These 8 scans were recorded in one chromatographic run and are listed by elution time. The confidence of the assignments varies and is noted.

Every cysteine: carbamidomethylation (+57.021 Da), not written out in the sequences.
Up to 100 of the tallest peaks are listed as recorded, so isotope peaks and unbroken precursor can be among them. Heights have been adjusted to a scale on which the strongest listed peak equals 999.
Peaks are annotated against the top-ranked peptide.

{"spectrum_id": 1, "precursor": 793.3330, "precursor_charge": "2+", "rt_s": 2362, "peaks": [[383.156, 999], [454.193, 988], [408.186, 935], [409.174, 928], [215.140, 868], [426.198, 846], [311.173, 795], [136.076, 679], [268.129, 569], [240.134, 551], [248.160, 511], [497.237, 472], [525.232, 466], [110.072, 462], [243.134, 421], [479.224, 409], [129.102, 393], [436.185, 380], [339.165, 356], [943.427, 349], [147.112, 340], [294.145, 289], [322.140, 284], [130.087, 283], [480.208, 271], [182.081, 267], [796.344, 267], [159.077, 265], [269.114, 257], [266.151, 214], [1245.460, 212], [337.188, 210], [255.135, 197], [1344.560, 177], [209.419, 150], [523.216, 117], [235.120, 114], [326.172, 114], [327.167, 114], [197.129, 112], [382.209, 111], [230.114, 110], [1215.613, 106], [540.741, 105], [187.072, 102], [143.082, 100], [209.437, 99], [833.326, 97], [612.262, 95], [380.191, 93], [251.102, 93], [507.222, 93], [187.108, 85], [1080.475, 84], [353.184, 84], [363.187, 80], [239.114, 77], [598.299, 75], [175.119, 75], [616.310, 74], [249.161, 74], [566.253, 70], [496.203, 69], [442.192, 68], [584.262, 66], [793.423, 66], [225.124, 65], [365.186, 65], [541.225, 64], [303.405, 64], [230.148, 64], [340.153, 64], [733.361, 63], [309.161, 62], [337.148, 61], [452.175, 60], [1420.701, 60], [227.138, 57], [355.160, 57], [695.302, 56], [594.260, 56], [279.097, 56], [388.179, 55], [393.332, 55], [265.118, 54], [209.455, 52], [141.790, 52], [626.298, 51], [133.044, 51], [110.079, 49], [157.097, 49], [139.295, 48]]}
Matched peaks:
| m/z | ion |
|---|---|
| 147.112 | y1 +K |
| 248.160 | y2 +T |
| 363.187 | y3 +D |
| 523.216 | y4 +C |
| 383.156 | y7++ +GAN |
| 454.193 | b3 +CRH |
| 129.102 | y1-H2O |
| 130.087 | y1-NH3 |
| 230.148 | y2-H2O |
| 436.185 | b3-H2O |
| 133.044 | a1 |
| 426.198 | a3 |
| 110.072 | imm. H |
| 136.076 | imm. Y |
| 249.161 | y2 M+1 |
Proposed peptide: CRHGYFGANCDTK
Confidence: moderate

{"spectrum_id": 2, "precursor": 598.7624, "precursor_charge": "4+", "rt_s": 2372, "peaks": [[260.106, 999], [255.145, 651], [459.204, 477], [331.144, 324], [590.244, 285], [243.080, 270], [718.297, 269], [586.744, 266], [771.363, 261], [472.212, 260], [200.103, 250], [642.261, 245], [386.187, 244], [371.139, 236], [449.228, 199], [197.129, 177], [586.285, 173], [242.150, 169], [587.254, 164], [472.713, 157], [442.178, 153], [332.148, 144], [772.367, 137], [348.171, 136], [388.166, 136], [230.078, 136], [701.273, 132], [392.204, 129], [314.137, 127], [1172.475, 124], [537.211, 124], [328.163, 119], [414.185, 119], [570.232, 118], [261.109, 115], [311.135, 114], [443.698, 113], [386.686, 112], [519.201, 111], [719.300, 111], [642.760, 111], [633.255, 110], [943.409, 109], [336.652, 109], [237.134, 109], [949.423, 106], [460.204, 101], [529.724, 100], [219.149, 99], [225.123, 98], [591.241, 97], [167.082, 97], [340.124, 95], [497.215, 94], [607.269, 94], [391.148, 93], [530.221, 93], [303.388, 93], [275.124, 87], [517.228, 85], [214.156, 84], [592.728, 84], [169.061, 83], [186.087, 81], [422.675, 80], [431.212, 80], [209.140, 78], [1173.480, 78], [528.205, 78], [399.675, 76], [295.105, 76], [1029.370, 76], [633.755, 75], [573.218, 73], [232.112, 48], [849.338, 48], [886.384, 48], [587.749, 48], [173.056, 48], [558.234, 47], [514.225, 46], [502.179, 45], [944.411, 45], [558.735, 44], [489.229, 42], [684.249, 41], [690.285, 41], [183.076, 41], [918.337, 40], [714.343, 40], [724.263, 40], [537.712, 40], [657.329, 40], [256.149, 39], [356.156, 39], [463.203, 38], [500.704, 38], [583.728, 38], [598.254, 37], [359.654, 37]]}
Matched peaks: none made
Proposed peptide: not identified

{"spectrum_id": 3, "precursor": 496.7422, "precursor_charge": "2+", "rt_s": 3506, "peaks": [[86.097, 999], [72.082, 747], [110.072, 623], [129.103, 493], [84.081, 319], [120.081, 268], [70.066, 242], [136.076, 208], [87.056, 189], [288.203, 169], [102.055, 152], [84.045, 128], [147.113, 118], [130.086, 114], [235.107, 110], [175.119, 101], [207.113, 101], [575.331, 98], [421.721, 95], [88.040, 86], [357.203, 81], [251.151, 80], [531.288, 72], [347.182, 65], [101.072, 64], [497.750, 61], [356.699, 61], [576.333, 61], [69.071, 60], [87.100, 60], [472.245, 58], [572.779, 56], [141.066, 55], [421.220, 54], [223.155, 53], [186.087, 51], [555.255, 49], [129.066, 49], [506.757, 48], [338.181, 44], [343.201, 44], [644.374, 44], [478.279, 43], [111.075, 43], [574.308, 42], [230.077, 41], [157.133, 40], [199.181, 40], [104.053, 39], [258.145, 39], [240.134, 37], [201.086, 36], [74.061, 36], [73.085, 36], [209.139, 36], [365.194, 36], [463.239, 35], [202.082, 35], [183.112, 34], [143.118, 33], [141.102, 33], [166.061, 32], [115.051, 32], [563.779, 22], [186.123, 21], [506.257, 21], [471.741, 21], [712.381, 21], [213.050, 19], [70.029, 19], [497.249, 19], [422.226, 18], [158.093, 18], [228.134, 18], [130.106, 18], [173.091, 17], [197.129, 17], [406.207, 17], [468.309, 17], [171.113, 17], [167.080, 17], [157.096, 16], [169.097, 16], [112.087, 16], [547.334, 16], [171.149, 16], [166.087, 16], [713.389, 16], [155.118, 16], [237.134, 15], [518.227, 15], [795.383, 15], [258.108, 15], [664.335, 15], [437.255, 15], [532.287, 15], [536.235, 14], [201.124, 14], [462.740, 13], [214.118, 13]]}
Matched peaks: none made
Proposed peptide: no reliable match

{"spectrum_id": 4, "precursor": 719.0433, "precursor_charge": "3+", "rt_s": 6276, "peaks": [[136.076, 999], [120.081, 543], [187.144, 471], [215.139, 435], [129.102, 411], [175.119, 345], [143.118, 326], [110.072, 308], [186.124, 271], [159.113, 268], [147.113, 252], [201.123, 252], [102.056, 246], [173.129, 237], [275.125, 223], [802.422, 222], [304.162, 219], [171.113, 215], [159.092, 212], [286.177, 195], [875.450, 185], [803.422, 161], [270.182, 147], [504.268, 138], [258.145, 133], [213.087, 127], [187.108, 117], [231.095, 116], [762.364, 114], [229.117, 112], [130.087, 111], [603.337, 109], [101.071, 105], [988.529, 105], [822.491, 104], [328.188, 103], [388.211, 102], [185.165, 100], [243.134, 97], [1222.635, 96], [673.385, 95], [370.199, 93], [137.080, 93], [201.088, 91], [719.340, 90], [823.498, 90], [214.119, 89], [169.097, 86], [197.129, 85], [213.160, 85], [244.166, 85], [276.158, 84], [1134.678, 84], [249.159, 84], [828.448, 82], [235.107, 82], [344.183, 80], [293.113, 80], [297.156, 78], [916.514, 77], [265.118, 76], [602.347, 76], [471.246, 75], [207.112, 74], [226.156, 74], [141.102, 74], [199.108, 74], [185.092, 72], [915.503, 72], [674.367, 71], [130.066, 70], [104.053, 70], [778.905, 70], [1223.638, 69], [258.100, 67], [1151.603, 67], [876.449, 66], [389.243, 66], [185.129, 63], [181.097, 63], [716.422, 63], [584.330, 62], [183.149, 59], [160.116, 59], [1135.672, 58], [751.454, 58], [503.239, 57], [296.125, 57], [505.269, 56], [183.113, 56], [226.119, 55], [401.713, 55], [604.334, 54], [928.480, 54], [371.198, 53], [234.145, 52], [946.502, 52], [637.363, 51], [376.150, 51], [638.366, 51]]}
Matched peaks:
| m/z | ion |
|---|---|
| 175.119 | y1 +R |
| 778.905 | y14++ |
| 828.448 | y15++ +V |
| 928.480 | y17++ +AE |
| 171.113 | b2 +GL |
| 143.118 | a2 |
| 101.071 | imm. Q |
| 102.056 | imm. E |
Proposed peptide: GLEAEVAGLREQLDEEAVAR
Confidence: low
Probably mixed in: HHITIAEIYETELVDIEK, charge 3, m/z 718.38; its peaks: y1 147.113, b2 275.125, y2 276.158, b3 388.211, y4 504.268, y5 603.337, y6 716.422, b7 802.422, b8 915.503

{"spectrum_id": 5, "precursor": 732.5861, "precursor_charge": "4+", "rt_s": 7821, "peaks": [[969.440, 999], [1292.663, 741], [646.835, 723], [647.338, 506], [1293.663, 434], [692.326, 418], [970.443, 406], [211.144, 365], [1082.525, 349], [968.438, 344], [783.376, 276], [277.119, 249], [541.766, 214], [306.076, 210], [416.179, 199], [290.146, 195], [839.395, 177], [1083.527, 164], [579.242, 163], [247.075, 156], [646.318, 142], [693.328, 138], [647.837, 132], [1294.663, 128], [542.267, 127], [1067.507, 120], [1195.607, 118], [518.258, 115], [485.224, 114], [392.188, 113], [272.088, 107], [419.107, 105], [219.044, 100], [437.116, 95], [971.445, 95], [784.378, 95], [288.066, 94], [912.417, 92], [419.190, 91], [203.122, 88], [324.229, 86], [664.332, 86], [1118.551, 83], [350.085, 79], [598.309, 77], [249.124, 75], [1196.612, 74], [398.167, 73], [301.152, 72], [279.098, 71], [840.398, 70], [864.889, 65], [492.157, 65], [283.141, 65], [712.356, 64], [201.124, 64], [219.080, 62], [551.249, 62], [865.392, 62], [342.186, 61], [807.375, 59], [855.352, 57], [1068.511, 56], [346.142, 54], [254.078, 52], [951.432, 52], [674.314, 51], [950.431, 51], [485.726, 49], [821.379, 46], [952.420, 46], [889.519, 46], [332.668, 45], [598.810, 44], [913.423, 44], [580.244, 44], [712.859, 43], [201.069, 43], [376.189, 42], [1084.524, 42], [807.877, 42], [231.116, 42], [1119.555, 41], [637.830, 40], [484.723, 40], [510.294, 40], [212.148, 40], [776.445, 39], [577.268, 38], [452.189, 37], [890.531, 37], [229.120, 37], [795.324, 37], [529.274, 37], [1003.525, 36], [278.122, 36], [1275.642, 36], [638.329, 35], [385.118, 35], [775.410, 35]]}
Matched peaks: none made
Proposed peptide: no peptide assigned

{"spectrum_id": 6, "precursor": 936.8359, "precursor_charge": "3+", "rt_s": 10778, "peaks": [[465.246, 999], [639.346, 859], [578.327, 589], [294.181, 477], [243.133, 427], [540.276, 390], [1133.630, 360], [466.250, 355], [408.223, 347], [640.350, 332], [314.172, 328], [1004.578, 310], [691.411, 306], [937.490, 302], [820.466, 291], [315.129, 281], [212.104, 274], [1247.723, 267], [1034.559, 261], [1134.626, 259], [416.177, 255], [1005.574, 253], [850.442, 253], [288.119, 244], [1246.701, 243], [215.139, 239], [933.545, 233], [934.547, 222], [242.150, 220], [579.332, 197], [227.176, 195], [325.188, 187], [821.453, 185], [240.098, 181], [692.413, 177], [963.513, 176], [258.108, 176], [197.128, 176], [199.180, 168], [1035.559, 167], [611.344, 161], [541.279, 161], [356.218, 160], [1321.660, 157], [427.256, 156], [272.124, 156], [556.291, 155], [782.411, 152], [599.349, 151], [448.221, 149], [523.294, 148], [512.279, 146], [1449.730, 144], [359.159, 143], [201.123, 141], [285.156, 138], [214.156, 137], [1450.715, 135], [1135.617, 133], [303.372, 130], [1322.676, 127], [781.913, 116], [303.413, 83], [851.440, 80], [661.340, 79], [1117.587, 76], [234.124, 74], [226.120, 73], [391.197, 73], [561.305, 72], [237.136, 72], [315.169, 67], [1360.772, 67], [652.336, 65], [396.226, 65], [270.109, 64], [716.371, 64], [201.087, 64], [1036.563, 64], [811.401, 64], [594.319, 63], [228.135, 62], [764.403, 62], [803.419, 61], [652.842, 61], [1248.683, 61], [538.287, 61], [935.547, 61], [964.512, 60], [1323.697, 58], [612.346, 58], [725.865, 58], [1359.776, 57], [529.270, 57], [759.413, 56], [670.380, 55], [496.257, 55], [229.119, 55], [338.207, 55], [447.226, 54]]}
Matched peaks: none made
Proposed peptide: unidentified

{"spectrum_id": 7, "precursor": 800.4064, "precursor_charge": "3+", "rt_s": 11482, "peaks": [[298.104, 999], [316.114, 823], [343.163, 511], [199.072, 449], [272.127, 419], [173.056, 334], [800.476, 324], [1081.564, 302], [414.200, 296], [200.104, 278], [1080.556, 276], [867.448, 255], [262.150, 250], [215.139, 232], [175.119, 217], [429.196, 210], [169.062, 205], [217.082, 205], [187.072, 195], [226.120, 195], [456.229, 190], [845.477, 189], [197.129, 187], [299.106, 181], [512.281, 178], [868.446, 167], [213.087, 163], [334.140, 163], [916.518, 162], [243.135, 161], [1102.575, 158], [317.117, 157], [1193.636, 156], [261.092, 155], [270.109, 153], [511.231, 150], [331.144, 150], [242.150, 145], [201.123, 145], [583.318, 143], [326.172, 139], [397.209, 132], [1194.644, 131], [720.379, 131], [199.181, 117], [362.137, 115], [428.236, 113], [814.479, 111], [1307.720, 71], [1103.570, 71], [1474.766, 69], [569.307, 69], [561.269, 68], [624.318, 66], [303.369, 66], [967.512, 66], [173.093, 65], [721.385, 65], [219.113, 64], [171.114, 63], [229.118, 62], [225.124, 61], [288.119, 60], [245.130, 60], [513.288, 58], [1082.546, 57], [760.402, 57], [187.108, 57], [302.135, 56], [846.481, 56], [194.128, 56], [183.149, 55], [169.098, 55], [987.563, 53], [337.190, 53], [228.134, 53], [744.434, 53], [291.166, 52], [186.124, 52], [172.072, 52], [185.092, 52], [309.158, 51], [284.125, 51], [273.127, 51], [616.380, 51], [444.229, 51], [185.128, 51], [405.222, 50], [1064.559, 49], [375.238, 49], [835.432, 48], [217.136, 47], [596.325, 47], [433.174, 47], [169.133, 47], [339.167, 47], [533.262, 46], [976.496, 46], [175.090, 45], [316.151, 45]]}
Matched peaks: none made
Proposed peptide: unassigned

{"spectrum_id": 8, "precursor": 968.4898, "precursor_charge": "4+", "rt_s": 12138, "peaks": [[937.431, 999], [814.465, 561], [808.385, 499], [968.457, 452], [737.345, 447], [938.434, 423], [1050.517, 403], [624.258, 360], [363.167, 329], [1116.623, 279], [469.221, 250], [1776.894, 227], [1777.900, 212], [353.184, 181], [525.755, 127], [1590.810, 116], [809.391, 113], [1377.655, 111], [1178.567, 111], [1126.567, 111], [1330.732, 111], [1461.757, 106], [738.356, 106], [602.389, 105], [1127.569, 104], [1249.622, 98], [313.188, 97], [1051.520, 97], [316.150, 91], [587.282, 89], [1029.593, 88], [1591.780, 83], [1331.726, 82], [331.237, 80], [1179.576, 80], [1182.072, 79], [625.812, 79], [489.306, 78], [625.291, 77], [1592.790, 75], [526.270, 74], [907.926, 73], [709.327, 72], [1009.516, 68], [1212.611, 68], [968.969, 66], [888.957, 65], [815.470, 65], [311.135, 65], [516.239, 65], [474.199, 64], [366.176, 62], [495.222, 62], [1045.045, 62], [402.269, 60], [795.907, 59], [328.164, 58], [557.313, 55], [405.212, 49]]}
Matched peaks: none made
Proposed peptide: unidentified

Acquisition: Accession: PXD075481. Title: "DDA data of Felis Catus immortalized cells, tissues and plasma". The sample analysed here came from Felis catus. Sample conditions: material: brain tissue; health: healthy. Protein digestion was performed with trypsin. Mass spectrometer Q Exactive HF, fragmentation HCD.